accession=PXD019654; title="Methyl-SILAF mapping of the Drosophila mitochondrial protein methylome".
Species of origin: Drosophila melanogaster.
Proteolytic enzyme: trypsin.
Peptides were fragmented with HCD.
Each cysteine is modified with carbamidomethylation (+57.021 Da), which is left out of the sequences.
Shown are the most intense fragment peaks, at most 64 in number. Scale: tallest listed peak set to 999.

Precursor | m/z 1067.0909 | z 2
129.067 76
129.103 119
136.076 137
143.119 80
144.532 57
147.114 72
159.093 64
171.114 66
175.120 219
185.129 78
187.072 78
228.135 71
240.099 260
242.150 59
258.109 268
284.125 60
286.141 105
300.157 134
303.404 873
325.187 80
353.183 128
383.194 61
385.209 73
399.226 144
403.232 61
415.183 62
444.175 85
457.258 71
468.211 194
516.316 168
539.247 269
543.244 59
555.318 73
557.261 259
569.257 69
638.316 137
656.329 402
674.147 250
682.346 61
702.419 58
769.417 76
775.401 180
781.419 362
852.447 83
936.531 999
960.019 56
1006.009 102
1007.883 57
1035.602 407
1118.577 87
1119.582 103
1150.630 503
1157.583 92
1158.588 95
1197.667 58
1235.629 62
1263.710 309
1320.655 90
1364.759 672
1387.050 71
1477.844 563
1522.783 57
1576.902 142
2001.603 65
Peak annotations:
mz,ion
175.120,y1 +R
403.232,y3 +ID
516.316,y4 +I
702.419,y6 +SV
936.531,y8 +PH
1035.602,y9 +V
1150.630,y10 +D
1263.710,y11 +L
1364.759,y12 +T
1477.844,y13 +I
1576.902,y14 +V
258.109,b2 +EQ
557.261,b5 +IDA
656.329,b6 +V
769.417,b7 +I
240.099,b2-H2O
353.183,b3-H2O
468.211,b4-H2O
539.247,b5-H2O
638.316,b6-H2O
852.447,b8-H2O
143.119,internal AV-CO
171.114,internal AV
187.072,internal DA
242.150,internal QI
286.141,internal DAV
300.157,internal IDA
399.226,internal IDAV
Potential peptides: {"EQIDAVITLDVPHSVIIDR": 0.99}
Mods: none; Elemental formula: C94H157N25O31; Monoisotopic mass: 2132.1477 Da; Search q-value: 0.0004; Protein: GTP:AMP phosphotransferase, mitochondrial (Ak3, Q9VGU6); Position in protein: 104-122; Organism: Drosophila melanogaster; Observed mass: 2132.167 Da; Order not fixed by the main ion series: E1-Q2, I3-A5, P12-H13, S14-V15, I17-D18